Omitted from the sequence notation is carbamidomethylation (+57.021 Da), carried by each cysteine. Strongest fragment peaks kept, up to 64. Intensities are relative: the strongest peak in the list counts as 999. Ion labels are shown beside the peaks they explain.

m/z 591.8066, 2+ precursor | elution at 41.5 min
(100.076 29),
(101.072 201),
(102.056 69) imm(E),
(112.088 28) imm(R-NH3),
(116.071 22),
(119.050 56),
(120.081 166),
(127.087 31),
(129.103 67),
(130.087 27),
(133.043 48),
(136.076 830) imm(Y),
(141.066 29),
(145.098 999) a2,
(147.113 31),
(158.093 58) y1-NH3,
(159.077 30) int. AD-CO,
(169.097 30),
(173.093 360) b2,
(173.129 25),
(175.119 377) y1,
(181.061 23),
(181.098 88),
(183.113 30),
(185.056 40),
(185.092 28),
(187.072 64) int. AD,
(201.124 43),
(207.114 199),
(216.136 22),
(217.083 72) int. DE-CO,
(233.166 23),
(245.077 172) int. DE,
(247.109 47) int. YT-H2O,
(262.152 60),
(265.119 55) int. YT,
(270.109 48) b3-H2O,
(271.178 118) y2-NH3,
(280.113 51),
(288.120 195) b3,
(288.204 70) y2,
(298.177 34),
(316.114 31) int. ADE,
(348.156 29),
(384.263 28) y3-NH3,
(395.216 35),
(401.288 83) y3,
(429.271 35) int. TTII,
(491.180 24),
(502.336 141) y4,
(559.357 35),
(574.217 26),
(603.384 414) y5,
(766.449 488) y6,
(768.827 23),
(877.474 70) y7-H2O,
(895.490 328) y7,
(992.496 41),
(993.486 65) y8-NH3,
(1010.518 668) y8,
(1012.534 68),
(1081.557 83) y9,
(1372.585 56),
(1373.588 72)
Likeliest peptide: TADEYTTIIR
P(correct): 99%
PTMs: none
Chemical formula: C51H83N13O19
Calculated mass: 1181.5928 Da
Mass error: +4.9 ppm
Matched intensity: 77%
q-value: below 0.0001
Protein match: Type III pantothenate kinase (coaX, A0A0B7GVM8)
Protein positions: 41-50
Precursor neutral mass: 1181.599 Da
Stretches of unproven order: none

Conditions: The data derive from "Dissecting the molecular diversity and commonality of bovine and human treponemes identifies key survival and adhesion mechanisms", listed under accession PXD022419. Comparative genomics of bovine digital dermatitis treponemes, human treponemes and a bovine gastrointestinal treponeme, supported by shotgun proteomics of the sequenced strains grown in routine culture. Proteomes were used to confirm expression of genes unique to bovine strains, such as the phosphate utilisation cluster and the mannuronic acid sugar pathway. Sample conditions: material: cell pellet. Digestion was done with trypsin. Mass spectrometer: Q Exactive.